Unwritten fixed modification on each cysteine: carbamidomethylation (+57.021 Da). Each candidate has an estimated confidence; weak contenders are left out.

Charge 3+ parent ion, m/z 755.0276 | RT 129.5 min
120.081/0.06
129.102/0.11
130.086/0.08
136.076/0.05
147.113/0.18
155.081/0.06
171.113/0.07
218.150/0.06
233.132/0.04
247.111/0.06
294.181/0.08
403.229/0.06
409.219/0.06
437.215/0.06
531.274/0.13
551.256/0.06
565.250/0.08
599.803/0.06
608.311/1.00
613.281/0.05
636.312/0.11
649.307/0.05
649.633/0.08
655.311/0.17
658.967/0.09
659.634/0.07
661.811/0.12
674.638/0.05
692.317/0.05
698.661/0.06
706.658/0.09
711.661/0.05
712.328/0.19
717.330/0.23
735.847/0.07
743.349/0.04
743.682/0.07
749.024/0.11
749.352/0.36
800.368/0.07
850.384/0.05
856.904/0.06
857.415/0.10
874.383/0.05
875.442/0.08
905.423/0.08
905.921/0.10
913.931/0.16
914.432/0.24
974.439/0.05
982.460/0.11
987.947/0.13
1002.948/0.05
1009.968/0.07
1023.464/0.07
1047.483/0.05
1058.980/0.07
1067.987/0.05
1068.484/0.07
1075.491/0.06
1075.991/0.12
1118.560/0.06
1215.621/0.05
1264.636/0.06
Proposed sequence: LGEHNIEVLEGNEQFINAAK and a calcium ion in place of two protons (+37.947 Da), position not fixed by the fragments (90%)
Matched peaks:
120.081: imm F
129.102: y1-H2O
130.086: y1-NH3
147.113: y1
171.113: b2
218.150: y2
403.229: y4
409.219: a4
437.215: b4
551.256: b5
655.311: y17³⁺
717.330: y19³⁺
735.847: y13²⁺
749.024: precursor-H2O³⁺
749.352: precursor-NH3³⁺
800.368: y14²⁺
856.904: y15²⁺
874.383: b15²⁺
905.423: y16-NH3²⁺
905.921: y16-NH3²⁺ 13C
913.931: y16²⁺
914.432: y16²⁺ 13C
982.460: y17²⁺
987.947: b17²⁺
1023.464: b18²⁺
1058.980: b19²⁺
1075.491: y19²⁺
1075.991: y19²⁺ 13C

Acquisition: Recorded for this sample: organism: human gut microbiota; material: fecal microbes (stool). Proteolytic enzyme: trypsin. Spectra from Orbitrap Fusion, fragmentation method HCD.